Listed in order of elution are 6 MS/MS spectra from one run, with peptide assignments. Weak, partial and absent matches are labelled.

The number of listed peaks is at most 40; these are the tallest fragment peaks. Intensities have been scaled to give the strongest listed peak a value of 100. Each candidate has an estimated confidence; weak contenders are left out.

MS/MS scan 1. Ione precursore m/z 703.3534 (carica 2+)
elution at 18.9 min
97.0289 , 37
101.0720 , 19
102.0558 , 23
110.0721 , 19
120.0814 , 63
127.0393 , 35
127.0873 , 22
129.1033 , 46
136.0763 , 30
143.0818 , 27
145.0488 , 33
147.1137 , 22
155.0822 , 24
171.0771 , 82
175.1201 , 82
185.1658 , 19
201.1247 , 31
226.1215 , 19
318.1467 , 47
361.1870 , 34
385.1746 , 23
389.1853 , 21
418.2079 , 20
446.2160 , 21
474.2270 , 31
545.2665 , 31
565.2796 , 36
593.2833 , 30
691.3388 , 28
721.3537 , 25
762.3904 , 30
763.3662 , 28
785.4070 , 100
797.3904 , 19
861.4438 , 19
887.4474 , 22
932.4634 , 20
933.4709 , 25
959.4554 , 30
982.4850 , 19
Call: unknown
Observed mass: 1404.692 Da

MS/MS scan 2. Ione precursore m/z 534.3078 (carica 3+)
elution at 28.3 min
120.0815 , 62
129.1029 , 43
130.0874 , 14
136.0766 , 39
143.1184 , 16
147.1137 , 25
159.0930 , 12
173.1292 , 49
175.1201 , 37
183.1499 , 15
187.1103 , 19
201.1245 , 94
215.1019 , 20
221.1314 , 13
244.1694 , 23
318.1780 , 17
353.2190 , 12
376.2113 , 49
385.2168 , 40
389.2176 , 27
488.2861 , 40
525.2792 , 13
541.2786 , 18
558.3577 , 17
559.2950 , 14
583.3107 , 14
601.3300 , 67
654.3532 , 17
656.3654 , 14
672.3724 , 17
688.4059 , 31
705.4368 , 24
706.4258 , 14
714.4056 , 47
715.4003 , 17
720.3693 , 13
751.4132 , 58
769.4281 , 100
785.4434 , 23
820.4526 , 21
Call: K[+14.0157]ELSEIAQSIVANGK 50% or KELSE[+14.0157]IAQSIVANGK 35% or KE[+14.0157]LSEIAQSIVANGK 5%
The fragments leave the site open.
Protein match: Fructose-bisphosphate aldolase B (ALDOB, P05062) | Observed mass: 1599.902 Da
Matched peaks (best match): 129.1029 y1-H2O+ | 130.0874 y1-NH3+ | 147.1137 y1+ | 187.1103 y2-NH3+ | 244.1694 a2+ | 318.1780 y3+ | 389.2176 y4+ | 488.2861 y5+ | 583.3107 b5-H2O+ | 601.3300 b5+ | 656.3654 y13-H2O++ | 688.4059 y7+ | 714.4056 b6+ | 785.4434 b7+

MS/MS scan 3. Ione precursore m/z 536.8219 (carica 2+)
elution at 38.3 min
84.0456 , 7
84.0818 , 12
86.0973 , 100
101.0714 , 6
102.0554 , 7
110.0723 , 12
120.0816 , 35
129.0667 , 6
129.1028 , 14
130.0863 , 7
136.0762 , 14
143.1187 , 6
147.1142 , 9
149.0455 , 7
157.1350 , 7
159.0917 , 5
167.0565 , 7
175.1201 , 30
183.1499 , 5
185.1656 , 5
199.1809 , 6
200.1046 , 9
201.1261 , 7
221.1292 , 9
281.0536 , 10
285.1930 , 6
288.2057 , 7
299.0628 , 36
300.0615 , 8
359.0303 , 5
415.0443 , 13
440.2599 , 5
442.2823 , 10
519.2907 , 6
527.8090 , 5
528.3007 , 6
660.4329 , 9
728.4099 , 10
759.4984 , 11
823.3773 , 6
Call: [+27.9949]-ISVFRPGLR 25% or something else 75%
Observed mass: 1071.629 Da
Matched peaks: 86.0973 imm. L/I | 120.0816 imm. F | 175.1201 y1+ | 201.1261 a2+ | 288.2057 y2+ | 442.2823 y4+ | 527.8090 parent-H2O++ | 528.3007 parent-NH3++ | 728.4099 b6+

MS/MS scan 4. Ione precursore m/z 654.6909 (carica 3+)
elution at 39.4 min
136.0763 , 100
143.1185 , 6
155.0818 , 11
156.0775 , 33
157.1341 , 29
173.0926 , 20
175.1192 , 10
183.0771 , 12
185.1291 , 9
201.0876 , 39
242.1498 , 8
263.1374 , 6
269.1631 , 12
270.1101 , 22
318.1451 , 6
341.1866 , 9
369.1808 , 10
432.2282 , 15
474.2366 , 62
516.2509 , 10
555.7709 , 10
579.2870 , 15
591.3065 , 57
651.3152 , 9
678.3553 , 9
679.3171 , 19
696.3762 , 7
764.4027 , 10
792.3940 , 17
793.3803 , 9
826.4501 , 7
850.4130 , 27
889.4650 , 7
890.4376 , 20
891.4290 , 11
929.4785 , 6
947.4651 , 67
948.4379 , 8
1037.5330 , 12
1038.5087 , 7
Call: ALGTEVIQLFPEK[+14.0157]GNM[+15.9949]GK 20% or ALGTEVIQLFPEKGNM[+15.9949]GK[+14.0157] 10% or ALGTEVIQLFPE[+14.0157]KGNM[+15.9949]GK 5% or something else 65%
The fragments leave the site open.
Observed mass: 1961.051 Da
Matched peaks (best match): 157.1341 a2+ | 185.1291 b2+ | 242.1498 b3+ | 696.3762 y12++ | 793.3803 y7+ | 889.4650 y16++ | 890.4376 y8+

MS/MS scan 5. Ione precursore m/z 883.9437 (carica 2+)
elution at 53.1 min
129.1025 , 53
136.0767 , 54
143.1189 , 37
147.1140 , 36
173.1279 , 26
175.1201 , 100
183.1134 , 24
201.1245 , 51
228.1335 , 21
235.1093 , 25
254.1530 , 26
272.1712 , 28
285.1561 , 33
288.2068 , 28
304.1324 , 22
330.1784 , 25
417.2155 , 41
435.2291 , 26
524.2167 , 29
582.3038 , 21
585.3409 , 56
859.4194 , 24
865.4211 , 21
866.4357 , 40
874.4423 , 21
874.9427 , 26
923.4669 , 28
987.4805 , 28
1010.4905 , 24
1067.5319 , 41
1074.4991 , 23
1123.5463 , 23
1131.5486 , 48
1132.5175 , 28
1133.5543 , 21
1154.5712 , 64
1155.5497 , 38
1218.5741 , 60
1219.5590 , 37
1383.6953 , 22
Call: ISFSLSGSGANYFM[+15.9949]IR isolated at M+1 99%
PTMs: oxidation on M14 | Chemical formula: C79H120N20O24S | Backbone bonds with an ion: 10 of 15 | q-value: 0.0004 | Protein match: Cadherin-related family member 2 (CDHR2, Q9BYE9) | Observed mass: 1765.873 Da (M+1 peak)
Matched peaks: 136.0767 imm. Y | 173.1279 a2+ | 175.1201 y1+ | 183.1134 b2-H2O+ | 201.1245 b2+ | 288.2068 y2+ | 330.1784 b3-H2O+ | 417.2155 b4-H2O+ | 435.2291 b4+ | 582.3038 y4+ | 859.4194 y6+ | 874.4423 parent-H2O++ | 874.9427 parent-NH3++ | 987.4805 y8+ | 1067.5319 y10-CH4SO+ | 1074.4991 y9+ | 1131.5486 y10+ | 1154.5712 y11-CH4SO+ | 1218.5741 y11+

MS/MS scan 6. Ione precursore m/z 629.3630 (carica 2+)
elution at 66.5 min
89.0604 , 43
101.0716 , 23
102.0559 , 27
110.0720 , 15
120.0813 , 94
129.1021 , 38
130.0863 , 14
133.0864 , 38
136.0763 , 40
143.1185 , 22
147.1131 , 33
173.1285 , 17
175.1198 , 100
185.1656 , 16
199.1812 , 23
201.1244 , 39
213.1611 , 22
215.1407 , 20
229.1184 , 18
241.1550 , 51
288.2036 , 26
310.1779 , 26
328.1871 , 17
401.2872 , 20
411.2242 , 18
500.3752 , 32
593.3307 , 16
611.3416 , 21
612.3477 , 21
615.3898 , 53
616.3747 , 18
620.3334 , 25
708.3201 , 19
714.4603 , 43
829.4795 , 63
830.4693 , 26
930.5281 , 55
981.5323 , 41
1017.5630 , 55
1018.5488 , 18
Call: [+27.9949]-VLSTDVDVILR 85% or something else 15%
PTMs: formylation on the N-terminus | Chemical formula: C55H96N14O19 | Backbone bonds with an ion: 8 of 10 | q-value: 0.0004 | Protein match: Palmitoyl-protein thioesterase ABHD10, mitochondrial (ABHD10, Q9NUJ1) | Observed mass: 1256.711 Da
Matched peaks: 173.1285 int LS-CO | 175.1198 y1+ | 201.1244 int LS | 213.1611 a2+ | 241.1550 b2+ | 288.2036 y2+ | 310.1779 b3-H2O+ | 328.1871 b3+ | 401.2872 y3+ | 411.2242 b4-H2O+ | 615.3898 y5+ | 714.4603 y6+ | 829.4795 y7+ | 930.5281 y8+ | 1017.5630 y9+

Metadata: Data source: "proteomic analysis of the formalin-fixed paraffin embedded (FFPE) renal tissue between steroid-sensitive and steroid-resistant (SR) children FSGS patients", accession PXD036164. Source organism: Homo sapiens. Recorded for this sample: material: kidney biopsy, formalin-fixed paraffin-embedded; clinical group: focal segmental glomerulosclerosis (children). Cleaved with trypsin. Recorded with HCD fragmentation (instrument: Q Exactive HF).